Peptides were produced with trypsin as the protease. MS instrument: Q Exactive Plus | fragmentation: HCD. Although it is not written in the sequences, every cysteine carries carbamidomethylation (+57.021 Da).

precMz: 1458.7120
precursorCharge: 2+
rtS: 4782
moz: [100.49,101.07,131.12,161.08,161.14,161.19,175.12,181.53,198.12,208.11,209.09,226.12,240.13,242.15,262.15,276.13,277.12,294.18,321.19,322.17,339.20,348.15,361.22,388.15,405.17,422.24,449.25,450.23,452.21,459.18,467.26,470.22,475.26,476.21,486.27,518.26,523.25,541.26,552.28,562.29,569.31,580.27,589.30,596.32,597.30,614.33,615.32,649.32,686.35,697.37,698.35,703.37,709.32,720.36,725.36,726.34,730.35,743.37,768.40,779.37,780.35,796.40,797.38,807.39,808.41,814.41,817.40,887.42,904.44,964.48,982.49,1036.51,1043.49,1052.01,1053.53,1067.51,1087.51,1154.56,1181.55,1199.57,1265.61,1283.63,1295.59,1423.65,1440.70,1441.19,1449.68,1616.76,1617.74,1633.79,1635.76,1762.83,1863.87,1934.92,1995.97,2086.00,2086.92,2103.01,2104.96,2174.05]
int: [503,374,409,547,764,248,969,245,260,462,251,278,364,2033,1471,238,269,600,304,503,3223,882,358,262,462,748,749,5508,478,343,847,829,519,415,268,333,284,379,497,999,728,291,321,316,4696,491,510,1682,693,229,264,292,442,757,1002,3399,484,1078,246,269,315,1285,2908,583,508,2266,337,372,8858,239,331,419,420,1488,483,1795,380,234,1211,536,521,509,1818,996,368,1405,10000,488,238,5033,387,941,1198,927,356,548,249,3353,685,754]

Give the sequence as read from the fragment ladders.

The precursor at m/z 1458.7120, charge 2+, has a neutral mass of 2915.409 Da.

y ladder (C-terminus first), start = water + proton (19.018):
y1 175.12: +156.10 = R
y2 262.15: +87.03 = S
y3 361.22: +99.07 = V
y4 475.26: +114.04 = N
y5 562.29: +87.03 = S
y6 649.32: +87.03 = S
y7 720.36: +71.04 = A
y8 807.39: +87.03 = S
y9 904.44: +97.05 = P
y10 1067.51: +163.07 = Y
y11 1181.55: +114.04 = N
y12 1295.59: +114.04 = N
y13 1423.65: +128.06 = Q
y15 1633.79: +210.14 = a gap consistent with L/I + P
y16 1762.83: +129.04 = E
y17 1863.87: +101.04 = T
y18 1934.92: +71.05 = A
y20 2103.01: +168.09 = a gap consistent with A + P
y21 2174.05: +71.04 = A
MH+ exceeds the last y ion by 742.37, corresponding to a gap of unknown composition

From the N-terminus, the b series, with one proton (1.007) as its origin:
b2 226.12: +225.11 = a gap consistent with P + Q
b3 339.20: +113.08 = L/I
b4 467.26: +128.06 = Q
b5 614.33: +147.07 = F
b6 743.37: +129.04 = E
b7 814.41: +71.04 = A
b9 982.49: +168.08 = a gap consistent with A + P
b10 1053.53: +71.04 = A
b12 1283.63: +230.10 = a gap consistent with E + T, or M + V

Sequence with mass gaps: <gap 225.11>LQFEA<gap 168.08>ATE<gap 210.14>QNNYPSASSNVSR. Leu and Ile weigh the same, so both are written L.

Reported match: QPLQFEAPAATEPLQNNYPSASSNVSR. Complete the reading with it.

QP accounts for the 225.11 gap (calc. 225.111).
PA accounts for the 168.08 gap (calc. 168.090).
PL accounts for the 210.14 gap (calc. 210.137).
Peptide mass: 2915.405 Da (calculated).

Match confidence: near certain, 99%
Peaks accounted for: 904.44 (y9+) | 450.23 (b4-NH3+) | 1633.79 (y15+) | 597.30 (b5-NH3+) | 726.34 (b6-NH3+) | 2103.01 (y20+) | 339.20 (b3+) | 797.38 (b7-NH3+) | 814.41 (b7+) | 242.15 (internal LQ) | 1295.59 (y12+) | 1067.51 (y10+) | 649.32 (y6+) | 1052.01 (y20++) | 262.15 (y2+) | 796.40 (b7-H2O+) | 1181.55 (y11+) | 1863.87 (y17+) | 743.37 (b6+) | 725.36 (b6-H2O+) | 562.29 (y5+) | 1423.65 (y13+) | 175.12 (y1+) | 1762.83 (y16+) | 1934.92 (y18+) | 348.15 (internal FEA) | 467.26 (b4+) | 470.22 (internal PAATE) | 720.36 (y7+) | 2174.05 (y21+) | 449.25 (b4-H2O+) | 686.35 (internal PLQFEA) | 807.39 (y8+) | 1265.61 (b12-H2O+) | 475.26 (y4+) | 1283.63 (b12+) | 322.17 (b3-NH3+) | 614.33 (b5+) | 1616.76 (y15-NH3+) | 730.35 (internal PLQNNY) | 1053.53 (b10+) | 405.17 (internal QFE) | 208.11 (b2-H2O+) | 1043.49 (y20-NH3++) | 1036.51 (b10-NH3+) | 476.21 (internal QFEA) | 1087.51 (y21++) | 101.07 (a1+) | 887.42 (y9-NH3+) | 240.13 (internal APA) | 361.22 (y3+) | 817.40 (y15++) | 518.26 (internal LQFE) | 982.49 (b9+) | 596.32 (b5-H2O+) | 321.19 (b3-H2O+) | 226.12 (b2+) | 277.12 (internal FE) | 486.27 (internal PLQF) | 198.12 (a2+) | 209.09 (b2-NH3+) | 964.48 (b9-H2O+) | 276.13 (internal QF)